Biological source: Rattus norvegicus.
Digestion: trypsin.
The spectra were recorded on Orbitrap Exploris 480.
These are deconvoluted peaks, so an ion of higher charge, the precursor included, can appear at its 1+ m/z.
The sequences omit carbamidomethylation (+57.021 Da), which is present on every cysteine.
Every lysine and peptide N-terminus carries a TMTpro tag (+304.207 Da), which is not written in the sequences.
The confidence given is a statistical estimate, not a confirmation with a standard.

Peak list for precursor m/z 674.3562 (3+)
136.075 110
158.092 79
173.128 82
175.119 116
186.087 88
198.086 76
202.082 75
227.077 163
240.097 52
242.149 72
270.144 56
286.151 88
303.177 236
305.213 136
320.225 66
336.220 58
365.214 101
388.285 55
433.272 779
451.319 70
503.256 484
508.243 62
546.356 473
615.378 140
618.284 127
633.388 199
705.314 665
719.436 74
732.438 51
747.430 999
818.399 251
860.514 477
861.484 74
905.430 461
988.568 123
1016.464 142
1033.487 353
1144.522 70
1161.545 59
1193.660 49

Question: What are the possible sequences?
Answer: {"QISNLQQSISDAEQR": "very strong"}

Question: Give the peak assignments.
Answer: 175.119 = y1 +R, 303.177 = y2 +Q, 503.256 = y4 +AE, 618.284 = y5 +D, 705.314 = y6 +S, 818.399 = y7 +I, 905.430 = y8 +S, 1033.487 = y9 +Q, 1161.545 = y10 +Q, 433.272 = b1 +Q, 546.356 = b2 +I, 633.388 = b3 +S, 747.430 = b4 +N, 860.514 = b5 +L, 988.568 = b6 +Q, 158.092 = y1-17, 286.151 = y2-17, 1016.464 = y9-17, 508.243 = y9-18^2+, 1144.522 = y10-17, 615.378 = b3-18, 719.436 = a4, 202.082 = int(SN), 242.149 = int(LQ), 305.213 = whole tag

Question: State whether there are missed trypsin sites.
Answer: Zero.

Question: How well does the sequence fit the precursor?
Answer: A theoretical m/z of 674.3576 puts the error at -2.1 ppm.

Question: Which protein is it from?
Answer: Keratin, type II cytoskeletal 1 (KRT1, P04264, Homo sapiens), residues 418 to 432.

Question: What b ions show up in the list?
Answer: b1, b2, b3, b4, b5 and b6.